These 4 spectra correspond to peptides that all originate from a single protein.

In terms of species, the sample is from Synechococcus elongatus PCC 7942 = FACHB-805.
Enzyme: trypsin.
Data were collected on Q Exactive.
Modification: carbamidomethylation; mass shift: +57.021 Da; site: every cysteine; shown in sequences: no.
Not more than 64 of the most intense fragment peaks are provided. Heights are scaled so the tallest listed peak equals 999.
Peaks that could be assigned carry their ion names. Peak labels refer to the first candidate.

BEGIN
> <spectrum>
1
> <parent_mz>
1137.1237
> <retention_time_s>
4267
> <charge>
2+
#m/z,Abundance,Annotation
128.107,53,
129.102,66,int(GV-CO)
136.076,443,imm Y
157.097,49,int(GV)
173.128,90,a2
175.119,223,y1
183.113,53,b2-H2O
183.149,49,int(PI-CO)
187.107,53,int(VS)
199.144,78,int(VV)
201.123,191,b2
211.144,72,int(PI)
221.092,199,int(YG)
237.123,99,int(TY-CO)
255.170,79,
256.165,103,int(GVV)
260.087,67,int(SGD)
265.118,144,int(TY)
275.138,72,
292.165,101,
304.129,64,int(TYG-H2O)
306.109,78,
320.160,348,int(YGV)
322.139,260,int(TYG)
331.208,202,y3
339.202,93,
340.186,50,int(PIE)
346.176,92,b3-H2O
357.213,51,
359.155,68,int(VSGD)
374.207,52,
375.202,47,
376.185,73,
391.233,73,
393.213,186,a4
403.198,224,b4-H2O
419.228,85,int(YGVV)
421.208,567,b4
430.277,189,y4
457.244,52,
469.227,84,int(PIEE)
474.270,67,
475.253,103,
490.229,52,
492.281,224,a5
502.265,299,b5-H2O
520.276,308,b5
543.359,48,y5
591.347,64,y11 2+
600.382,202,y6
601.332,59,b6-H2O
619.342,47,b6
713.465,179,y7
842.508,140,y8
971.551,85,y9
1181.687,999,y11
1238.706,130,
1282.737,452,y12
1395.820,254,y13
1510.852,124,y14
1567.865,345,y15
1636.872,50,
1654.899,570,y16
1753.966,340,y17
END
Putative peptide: VTYGVVSGDITPIEEIGIVGVR
Chance of being right: 99%

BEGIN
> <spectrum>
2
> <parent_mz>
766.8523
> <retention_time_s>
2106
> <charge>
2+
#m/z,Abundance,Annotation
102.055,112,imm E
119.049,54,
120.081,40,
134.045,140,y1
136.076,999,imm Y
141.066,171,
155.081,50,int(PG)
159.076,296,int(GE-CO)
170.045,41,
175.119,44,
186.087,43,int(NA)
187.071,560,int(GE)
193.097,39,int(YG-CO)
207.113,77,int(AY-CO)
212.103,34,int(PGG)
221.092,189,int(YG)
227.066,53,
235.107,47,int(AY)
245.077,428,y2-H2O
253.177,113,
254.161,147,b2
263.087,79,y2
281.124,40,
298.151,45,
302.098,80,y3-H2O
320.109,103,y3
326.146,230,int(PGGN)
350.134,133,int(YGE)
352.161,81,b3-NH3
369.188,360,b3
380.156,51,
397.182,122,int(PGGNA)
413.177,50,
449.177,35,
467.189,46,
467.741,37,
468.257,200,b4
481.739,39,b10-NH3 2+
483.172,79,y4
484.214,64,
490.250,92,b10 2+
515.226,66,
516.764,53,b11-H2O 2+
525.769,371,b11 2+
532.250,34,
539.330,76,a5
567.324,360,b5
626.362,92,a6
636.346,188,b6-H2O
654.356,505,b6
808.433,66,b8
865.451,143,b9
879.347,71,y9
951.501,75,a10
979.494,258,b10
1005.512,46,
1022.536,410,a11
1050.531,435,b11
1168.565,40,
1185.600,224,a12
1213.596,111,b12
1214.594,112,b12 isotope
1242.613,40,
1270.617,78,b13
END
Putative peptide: RPDVVSPGGNAYGED
Chance of being right: 99%

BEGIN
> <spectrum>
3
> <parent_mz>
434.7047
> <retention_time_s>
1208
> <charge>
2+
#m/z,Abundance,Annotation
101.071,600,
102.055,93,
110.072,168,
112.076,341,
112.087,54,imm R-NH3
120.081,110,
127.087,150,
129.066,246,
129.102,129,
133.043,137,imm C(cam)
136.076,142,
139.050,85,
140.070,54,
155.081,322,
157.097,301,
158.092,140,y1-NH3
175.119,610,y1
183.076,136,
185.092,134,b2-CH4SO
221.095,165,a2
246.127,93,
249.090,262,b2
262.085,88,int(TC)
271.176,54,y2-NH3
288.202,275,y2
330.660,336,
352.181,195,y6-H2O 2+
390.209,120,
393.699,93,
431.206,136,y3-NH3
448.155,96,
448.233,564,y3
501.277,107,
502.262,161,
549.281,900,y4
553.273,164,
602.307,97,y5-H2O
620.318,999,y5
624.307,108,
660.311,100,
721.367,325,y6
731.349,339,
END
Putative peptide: M[+15.9949]TATCLR
Chance of being right: 99%

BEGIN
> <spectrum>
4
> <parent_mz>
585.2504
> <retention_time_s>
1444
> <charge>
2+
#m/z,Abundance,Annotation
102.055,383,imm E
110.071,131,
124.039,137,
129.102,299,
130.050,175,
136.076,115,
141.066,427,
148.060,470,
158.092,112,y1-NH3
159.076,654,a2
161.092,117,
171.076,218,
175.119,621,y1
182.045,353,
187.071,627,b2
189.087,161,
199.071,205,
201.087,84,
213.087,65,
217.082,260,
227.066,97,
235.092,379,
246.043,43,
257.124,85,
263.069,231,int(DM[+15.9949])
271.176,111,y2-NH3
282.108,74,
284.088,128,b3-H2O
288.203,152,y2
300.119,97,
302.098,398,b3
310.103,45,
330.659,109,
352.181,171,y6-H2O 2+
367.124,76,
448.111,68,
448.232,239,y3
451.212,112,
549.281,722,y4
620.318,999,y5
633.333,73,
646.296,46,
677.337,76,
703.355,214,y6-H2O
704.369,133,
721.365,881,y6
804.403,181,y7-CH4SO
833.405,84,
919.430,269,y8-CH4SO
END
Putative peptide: GEDM[+15.9949]TATCLR
Chance of being right: 99%

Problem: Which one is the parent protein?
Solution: Allophycocyanin alpha chain (apcA, P06112, Synechococcus sp.).

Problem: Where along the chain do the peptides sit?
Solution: RPDVVSPGGNAYGED (62-76), GEDMTATCLR (74-83), MTATCLR (77-83), VTYGVVSGDITPIEEIGIVGVR (92-113).

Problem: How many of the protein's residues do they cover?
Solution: covered=44; length=161 residues; coverage=27%